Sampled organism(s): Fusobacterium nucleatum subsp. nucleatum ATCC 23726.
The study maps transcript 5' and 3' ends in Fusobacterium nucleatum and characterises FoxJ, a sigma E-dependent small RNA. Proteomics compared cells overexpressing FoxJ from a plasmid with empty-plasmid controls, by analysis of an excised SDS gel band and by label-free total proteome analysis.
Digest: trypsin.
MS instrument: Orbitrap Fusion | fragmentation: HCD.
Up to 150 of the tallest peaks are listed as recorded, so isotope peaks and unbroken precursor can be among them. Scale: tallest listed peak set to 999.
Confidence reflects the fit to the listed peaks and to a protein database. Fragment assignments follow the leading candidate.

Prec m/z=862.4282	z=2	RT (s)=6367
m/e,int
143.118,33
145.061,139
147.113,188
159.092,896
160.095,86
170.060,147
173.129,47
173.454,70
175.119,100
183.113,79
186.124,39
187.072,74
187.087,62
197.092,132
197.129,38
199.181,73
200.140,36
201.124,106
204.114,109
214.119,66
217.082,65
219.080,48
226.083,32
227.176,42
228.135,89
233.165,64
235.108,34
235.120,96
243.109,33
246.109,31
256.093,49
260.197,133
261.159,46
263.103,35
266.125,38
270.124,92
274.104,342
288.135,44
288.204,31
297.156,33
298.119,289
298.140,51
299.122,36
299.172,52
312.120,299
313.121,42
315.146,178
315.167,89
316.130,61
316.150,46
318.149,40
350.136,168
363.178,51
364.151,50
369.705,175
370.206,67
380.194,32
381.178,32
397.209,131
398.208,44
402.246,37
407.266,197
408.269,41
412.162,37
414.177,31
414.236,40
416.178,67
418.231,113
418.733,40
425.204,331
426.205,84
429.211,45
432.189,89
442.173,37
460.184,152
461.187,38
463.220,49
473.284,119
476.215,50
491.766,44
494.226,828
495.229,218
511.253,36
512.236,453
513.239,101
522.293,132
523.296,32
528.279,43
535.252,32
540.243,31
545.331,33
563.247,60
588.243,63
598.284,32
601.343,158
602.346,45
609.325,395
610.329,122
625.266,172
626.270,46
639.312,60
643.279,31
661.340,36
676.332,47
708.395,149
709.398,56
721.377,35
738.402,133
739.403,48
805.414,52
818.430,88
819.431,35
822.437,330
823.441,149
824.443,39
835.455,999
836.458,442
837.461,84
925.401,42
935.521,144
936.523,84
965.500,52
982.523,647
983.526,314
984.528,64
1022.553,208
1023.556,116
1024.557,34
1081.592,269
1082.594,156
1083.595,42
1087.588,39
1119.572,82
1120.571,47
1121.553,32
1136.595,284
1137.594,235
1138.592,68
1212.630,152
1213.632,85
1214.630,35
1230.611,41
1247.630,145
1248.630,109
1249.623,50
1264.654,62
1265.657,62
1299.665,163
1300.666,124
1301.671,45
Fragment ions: y1 = 175.119, y2 = 288.204, y3 = 402.246, y4 = 473.284, y5 = 601.343, y6 = 738.402, y7 = 835.455, y7²⁺ = 418.231, y8 = 982.523, y8²⁺ = 491.766, y9 = 1081.592, y10 = 1212.630, y11 = 1299.665, b2 = 197.092, b3 = 312.120, b4 = 425.204, b5 = 512.236, b6 = 643.279, y6-NH3 = 721.377, y7-NH3 = 818.430, y8-NH3 = 965.500, b5-H2O = 494.226, b6-H2O = 625.266, a4 = 397.209, internal DLS-H2O = 298.140, internal ANL = 299.172, internal DLS = 316.150, internal SMV = 318.149, internal PHQ = 363.178, internal PHQANL = 661.340, b3 iso1 = 313.121, y7²⁺ iso1 = 418.733, b4 iso1 = 426.205, b5-H2O iso1 = 495.229, b5 iso1 = 513.239, y5 iso1 = 602.346, b6-H2O iso1 = 626.270, y6 iso1 = 739.403, y7-NH3 iso1 = 819.431, y7 iso1 = 836.458, y7 iso2 = 837.461, y8 iso1 = 983.526, y8 iso2 = 984.528, y9 iso1 = 1082.594, y9 iso2 = 1083.595, y10 iso1 = 1213.632, y10 iso2 = 1214.630, y11 iso1 = 1300.666, y11 iso2 = 1301.671
Top hit: VN[Ammonia-loss]DLSMVFPHQANLR
Certainty: 0.70
Not ruled out: n/a
Neutral mass: 1722.842 Da